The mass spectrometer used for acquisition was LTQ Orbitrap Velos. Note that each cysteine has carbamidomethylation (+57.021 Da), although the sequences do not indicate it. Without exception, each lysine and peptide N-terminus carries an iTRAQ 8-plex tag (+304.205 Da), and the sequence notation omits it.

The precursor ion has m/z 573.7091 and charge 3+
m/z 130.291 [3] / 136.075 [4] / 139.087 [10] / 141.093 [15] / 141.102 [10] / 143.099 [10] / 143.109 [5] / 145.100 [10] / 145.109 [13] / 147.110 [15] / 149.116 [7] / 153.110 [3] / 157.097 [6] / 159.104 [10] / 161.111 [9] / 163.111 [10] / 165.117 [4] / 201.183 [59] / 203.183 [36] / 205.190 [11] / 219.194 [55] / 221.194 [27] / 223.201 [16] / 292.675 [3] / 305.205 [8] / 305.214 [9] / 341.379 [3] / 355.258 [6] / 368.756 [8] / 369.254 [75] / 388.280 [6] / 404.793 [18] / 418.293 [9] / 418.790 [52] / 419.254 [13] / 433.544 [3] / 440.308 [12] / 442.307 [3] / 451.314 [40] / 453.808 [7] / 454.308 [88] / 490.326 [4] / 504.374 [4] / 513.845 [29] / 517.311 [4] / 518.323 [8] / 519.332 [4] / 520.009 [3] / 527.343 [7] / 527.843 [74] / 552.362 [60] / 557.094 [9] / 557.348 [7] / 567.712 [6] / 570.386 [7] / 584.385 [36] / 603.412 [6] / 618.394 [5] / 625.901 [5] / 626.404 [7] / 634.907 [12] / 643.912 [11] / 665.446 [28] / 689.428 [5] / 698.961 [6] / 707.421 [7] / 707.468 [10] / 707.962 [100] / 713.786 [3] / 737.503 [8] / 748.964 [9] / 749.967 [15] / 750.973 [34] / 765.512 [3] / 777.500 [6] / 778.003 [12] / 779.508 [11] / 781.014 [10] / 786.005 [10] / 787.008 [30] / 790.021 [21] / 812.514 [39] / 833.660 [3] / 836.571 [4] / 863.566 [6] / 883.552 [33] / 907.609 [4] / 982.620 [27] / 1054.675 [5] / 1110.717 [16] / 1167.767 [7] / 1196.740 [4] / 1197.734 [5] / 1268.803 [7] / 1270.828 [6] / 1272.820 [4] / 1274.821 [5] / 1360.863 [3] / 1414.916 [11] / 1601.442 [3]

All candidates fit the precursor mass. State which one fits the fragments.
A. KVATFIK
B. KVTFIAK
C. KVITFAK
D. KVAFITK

Answer: D
Matched b and y ions stand at 12 for A, 10 for B, 10 for C and 18 for D.

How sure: 0.99
Interpreted peaks: [(454.308, "b3++"), (369.254, "b1++"), (527.843, "b4++"), (552.362, "y2"), (418.790, "b2++"), (451.314, "y1"), (812.514, "y4"), (584.385, "b5++"), (883.552, "y5"), (665.446, "y3"), (982.620, "y6"), (634.907, "b6++"), (305.214, "cleaved tag"), (737.503, "b1"), (626.404, "b6-NH3++"), (1167.767, "b5"), (1268.803, "b6"), (567.712, "precursor-H2O+++"), (1054.675, "b4"), (625.901, "b6-H2O++"), (907.609, "b3"), (519.332, "b4-NH3++"), (836.571, "b2")]